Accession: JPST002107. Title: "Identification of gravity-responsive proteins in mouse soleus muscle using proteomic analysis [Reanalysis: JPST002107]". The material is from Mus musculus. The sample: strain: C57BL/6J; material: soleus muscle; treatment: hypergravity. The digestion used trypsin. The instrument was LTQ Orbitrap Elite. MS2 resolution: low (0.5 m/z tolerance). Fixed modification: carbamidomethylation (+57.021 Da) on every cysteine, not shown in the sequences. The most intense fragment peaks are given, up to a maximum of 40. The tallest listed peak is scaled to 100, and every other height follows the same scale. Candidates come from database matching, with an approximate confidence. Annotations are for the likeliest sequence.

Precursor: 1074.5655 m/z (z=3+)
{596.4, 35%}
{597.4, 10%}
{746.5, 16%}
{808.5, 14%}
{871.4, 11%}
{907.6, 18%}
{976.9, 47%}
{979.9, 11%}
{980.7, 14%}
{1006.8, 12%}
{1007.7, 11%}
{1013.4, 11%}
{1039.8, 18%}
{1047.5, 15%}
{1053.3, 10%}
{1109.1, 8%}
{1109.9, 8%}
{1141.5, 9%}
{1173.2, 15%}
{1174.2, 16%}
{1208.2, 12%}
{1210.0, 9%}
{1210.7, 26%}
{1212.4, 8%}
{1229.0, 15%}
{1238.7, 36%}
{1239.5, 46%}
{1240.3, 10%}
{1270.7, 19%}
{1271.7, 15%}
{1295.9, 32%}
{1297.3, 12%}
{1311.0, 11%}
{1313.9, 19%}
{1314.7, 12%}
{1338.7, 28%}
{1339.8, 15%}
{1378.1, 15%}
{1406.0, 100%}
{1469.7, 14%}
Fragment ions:
y(6) 596.4
y(8) +VI 808.5
y(9) +V 907.6
y(13) 1338.7
y(18)++ 976.9
y(23)++ 1238.7
y(27)++ 1469.7
y(27)+++ 979.9
b(7) 746.5
b(12) 1270.7
b(24)++ 1313.9
y(6) M+1 597.4
b(12) M+1 1271.7
Match: ANVKGYLGPEQLPDCLKGCDVVVIPAGVPR
Conf.: 90%
Monoisotopic mass: 3220.6737 Da
Explained intensity: 37%
Bonds covered: 7 of 29
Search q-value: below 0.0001
Protein match: Malate dehydrogenase, mitochondrial (Mdh2, P08249)
Location: 75-104
Organism: Mus musculus